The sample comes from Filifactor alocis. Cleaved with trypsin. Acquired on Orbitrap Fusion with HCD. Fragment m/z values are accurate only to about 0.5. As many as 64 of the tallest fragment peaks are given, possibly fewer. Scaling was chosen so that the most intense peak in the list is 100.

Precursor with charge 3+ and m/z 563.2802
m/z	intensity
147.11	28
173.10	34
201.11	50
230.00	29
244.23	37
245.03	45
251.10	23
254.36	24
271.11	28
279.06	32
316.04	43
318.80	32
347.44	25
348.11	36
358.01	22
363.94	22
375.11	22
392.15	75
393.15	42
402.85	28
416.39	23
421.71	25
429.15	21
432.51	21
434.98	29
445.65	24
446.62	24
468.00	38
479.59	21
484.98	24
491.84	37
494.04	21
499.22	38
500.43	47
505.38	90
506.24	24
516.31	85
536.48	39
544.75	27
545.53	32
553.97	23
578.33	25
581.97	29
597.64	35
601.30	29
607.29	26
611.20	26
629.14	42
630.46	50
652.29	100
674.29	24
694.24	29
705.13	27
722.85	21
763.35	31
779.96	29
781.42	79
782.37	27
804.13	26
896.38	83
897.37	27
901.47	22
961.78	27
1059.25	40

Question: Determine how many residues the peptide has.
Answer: The peptide has 15 residues.

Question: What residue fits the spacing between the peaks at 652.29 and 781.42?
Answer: The peaks are 129.13 apart, matching glutamate (E) with residue mass 129.04.

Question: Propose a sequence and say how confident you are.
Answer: TVM[Oxidation]PAIYDEFISSAK, probability 99%

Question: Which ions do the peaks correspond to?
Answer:
  147.11 y1+
  173.10 a2+
  201.11 b2+
  348.11 b3+
  375.11 y4-NH3+
  392.15 y4+
  505.38 y5+
  506.24 y5+ isotope
  516.31 b5+
  601.30 a6+
  611.20 b6-H2O+
  629.14 b6+
  652.29 y6+
  781.42 y7+
  782.37 y7+ isotope
  896.38 y8+
  897.37 y8+ isotope